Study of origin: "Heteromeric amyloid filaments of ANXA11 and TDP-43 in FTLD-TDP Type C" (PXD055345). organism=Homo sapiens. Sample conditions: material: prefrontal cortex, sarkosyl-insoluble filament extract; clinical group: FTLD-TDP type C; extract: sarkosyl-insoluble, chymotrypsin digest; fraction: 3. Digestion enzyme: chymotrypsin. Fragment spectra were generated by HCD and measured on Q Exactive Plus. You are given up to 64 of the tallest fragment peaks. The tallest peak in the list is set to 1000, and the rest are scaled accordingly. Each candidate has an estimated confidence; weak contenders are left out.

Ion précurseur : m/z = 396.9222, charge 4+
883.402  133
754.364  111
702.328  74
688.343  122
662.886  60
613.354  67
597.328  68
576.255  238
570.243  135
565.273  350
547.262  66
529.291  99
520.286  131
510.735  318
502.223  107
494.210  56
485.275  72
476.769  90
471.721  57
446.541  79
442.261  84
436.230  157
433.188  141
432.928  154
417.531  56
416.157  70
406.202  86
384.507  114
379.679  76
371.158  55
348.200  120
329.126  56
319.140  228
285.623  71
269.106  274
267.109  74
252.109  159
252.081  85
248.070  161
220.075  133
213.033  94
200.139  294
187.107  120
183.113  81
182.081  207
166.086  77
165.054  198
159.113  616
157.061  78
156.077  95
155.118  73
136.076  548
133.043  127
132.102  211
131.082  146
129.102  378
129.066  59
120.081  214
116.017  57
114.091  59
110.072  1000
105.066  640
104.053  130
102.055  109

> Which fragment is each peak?
182.081: y1 | 319.140: y2 | 433.188: y3 | 570.243: y4 | 285.623: y4^2 | 754.364: y6 | 883.402: y7 | 510.735: y8^2 | 576.255: y9^2 | 384.507: y9^3 | 417.531: y10^3 | 446.541: y11^3 | 248.070: b2 | 416.157: b7^2 | 502.223: y8-17^2 | 220.075: a2 | 436.230: int. ALHN | 102.055: imm E | 104.053: imm M | 110.072: imm H | 133.043: imm C(cam) | 136.076: imm Y

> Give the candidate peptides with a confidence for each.
SC(+57.02)SVMHEALHNHY (very high)

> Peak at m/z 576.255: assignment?
The peak at m/z 576.255 is assigned to y9^2, which represents the last 9 residues (MHEALHNHY), charge 2+.

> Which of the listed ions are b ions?
b2 and b7.

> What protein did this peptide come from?
Immunoglobulin gamma-1 heavy chain (P0DOX5), residues 426 to 438; the same sequence is also encoded elsewhere (other genes: 3).

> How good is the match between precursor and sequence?
Error in ppm: -0.8 (calculated m/z 396.9225).